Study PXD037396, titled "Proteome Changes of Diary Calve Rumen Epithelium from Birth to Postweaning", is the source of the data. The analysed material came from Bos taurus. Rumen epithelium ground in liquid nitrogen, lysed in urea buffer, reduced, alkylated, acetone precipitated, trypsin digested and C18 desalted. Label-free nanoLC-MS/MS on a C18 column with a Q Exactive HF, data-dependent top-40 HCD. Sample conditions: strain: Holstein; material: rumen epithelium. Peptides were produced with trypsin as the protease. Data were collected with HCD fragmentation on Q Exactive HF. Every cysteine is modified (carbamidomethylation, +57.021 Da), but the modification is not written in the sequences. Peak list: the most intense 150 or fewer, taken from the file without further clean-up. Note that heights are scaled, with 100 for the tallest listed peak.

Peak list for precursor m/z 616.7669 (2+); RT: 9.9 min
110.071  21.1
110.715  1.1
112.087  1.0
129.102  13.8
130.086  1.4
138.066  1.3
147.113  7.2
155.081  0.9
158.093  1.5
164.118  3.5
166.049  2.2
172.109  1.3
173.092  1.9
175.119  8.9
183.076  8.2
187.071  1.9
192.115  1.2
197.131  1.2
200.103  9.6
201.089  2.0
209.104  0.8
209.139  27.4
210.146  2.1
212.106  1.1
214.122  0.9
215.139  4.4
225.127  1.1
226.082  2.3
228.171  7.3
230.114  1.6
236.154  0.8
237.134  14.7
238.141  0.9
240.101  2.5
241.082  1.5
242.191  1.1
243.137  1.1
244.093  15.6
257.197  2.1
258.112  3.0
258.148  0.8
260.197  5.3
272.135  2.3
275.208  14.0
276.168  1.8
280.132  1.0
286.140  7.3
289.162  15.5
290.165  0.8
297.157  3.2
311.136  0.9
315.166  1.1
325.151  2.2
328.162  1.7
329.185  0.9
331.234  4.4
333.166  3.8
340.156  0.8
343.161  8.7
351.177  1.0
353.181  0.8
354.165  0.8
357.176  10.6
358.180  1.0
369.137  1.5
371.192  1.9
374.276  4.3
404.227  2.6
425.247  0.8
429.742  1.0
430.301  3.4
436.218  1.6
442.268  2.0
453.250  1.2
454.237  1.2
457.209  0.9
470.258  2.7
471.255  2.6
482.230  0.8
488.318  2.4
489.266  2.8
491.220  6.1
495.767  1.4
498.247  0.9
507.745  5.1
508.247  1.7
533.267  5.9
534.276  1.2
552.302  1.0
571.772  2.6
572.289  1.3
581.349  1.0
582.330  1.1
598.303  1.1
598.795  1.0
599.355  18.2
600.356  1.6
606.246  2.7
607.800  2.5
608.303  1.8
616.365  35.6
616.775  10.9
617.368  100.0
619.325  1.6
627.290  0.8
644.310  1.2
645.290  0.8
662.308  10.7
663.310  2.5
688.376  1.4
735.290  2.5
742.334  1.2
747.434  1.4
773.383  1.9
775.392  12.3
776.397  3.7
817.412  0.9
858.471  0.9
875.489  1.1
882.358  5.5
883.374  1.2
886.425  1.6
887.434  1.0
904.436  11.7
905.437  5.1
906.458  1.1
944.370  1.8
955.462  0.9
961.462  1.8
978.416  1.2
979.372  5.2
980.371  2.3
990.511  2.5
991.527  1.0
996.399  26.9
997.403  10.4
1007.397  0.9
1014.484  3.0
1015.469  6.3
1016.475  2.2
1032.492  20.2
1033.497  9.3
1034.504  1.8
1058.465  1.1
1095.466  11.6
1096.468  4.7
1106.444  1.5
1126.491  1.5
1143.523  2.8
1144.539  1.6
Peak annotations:
- imm. H, 110.071
- imm. R-17, 112.087
- y1-17, 158.093
- y1, 175.119
- a2, 209.139
- b2, 237.134
- y2-17, 272.135
- y2, 289.162
- y2 13C, 290.165
- b3-18, 333.166
- b3, 351.177
- y4, 491.220
- b4, 498.247
- y5, 606.246
- b5, 627.290
- y6, 735.290
- y7, 882.358
- b8, 944.370
- y8-17, 979.372
- y8-17 13C, 980.371
- y8, 996.399
- y8 13C, 997.403
- y9, 1095.466
- y9 13C, 1096.468
Ranking: {"HVNFEDSDNR": "99%"}
PTMs: none; Elemental formula: C50H73N17O20; Theoretical neutral mass: 1231.5218 Da; Intensity explained: 25%; Cleavages seen: 8 of 9; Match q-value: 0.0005; Peptide ends: one end was not made by the enzyme; Residues whose order the peaks leave open: S7-D8